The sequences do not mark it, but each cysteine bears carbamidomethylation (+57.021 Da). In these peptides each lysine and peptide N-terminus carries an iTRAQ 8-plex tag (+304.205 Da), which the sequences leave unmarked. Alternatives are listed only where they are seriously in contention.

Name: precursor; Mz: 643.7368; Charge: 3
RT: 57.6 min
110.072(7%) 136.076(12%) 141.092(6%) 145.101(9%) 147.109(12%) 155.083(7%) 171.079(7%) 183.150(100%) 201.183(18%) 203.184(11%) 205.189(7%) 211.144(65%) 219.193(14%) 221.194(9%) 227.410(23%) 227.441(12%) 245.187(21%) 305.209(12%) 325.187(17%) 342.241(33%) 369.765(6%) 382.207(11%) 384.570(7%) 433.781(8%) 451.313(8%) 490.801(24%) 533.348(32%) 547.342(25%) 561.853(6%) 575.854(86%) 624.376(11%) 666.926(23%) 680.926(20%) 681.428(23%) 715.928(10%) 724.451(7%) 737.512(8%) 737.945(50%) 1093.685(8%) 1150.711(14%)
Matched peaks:
* 245.187 = y2 +LL
* 342.241 = y3 +P
* 737.512 = b1 +K
* 433.781 = b2 2+ +E
* 490.801 = b4 2+ +GG
* 1093.685 = b5 +L
* 547.342 = b5 2+
* 1150.711 = b6 +G
* 575.854 = b6 2+
* 624.376 = b7 2+ +P
* 680.926 = b8 2+ +L
* 737.945 = b9 2+ +N
* 325.187 = internal PLN
* 382.207 = internal GPLN
* 681.428 = b8 2+ isotope
Possible identities: {"KEGGLGPLNIPLL": "secure"}
Modifications: only the fixed ones
Formula: C75[13C]14H153N21[15N]2O23
Monoisotopic mass: 1928.1920 Da
Error: -1.8 ppm
Matched intensity: 45%
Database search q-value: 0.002
Precursor neutral mass: 1928.189 Da
Order not fixed by the main ion series: none

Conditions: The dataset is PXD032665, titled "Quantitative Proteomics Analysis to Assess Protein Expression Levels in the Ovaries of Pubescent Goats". Material from Capra hircus was analysed. The sample: strain: Anhui white goat; material: ovary; itraq mix: prepubertal and pubertal ovaries. Enzyme used for proteolysis: trypsin. Instrument used: Q Exactive HF.